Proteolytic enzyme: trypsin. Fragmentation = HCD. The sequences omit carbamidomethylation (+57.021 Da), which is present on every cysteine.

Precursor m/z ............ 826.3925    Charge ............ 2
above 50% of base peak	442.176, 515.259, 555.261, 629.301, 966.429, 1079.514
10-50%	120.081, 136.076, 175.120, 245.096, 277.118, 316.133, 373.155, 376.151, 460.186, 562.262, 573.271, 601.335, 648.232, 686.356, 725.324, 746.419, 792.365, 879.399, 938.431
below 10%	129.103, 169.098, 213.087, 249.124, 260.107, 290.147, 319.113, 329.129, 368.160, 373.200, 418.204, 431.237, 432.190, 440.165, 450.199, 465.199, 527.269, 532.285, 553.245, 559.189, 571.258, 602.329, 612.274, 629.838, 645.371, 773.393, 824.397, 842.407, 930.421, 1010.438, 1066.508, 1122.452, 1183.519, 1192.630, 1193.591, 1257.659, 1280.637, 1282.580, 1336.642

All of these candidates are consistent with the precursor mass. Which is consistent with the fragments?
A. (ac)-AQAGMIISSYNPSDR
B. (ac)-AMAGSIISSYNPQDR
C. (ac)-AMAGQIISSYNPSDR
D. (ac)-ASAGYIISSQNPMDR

B; (ac)-AMAGSIISSYNPQDR.

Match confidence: almost certain
Assigned peaks:
136.076,Imm-Y
175.120,y1
245.096,b2
260.107,internal MAG
290.147,y2
316.133,b3
373.155,b4
418.204,y3
432.190,a5
442.176,b5-H2O
460.186,b5
515.259,y4
555.261,b6-H2O
573.271,b6
612.274,y5-NH3
629.301,y5
686.356,b7
773.393,b8
792.365,y6
842.407,b9-H2O
879.399,y7
966.429,y8
1079.514,y9
1336.642,y12